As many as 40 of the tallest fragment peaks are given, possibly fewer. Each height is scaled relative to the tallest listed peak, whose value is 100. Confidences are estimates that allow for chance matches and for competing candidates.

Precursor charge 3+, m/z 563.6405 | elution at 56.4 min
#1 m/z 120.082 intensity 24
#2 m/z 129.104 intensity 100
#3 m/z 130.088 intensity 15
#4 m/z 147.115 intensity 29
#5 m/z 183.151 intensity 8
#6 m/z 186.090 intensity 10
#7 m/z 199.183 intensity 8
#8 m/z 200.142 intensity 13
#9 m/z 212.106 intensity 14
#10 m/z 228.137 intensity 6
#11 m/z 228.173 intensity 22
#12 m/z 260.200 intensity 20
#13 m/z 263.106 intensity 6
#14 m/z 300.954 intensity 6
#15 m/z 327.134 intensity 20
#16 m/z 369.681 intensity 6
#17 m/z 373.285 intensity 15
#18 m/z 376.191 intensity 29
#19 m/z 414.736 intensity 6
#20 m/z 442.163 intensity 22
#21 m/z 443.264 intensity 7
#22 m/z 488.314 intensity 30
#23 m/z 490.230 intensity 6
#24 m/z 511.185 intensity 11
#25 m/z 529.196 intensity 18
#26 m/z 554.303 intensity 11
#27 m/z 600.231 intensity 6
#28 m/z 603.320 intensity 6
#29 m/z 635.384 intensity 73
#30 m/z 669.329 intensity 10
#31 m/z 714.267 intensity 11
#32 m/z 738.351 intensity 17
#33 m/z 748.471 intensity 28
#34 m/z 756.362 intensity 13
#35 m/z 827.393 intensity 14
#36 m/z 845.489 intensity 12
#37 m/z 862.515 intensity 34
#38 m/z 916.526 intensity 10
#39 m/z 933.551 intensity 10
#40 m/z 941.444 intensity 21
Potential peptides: {"KVPNDN[+0.9840]SANLFDLIK": 0.90, "KVPN[+0.9840]DNSANLFDLIK": 0.10}
The peaks do not settle the modification site.
Mods: deamidation on N6 | Chemical formula: C75H121N19O25 | Calculated mass: 1687.8781 Da | Intensity explained: 90% | Backbone bonds with an ion: 11 of 14 | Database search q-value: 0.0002
Ion assignments (top candidate): {"129.104": "y1-18", "635.384": "y5", "862.515": "y7", "488.314": "y4", "147.115": "y1", "376.191": "int. LFD", "748.471": "y6", "120.082": "immonium F", "228.173": "b2", "442.163": "int. PNDN[+0.9840]", "941.444": "b9", "327.134": "int. PND", "260.200": "y2", "529.196": "int. PNDN[+0.9840]S", "738.351": "b7-18", "130.088": "y1-17", "373.285": "y3", "827.393": "b8", "212.106": "int. PN", "756.362": "b7", "200.142": "int. NL-28", "845.489": "y7-17", "554.303": "b5", "933.551": "y8", "669.329": "b6", "916.526": "y8-17", "186.090": "int. AN", "369.681": "b7-18(2+)", "228.137": "int. NL", "263.106": "int. FD", "600.231": "int. PNDN[+0.9840]SA"}

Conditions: The sample: material: bacterial cells; medium: meat simulation medium; time: exponential growth phase. Proteolysis was carried out with trypsin. How were the spectra acquired? On Q Exactive HF-X, using HCD.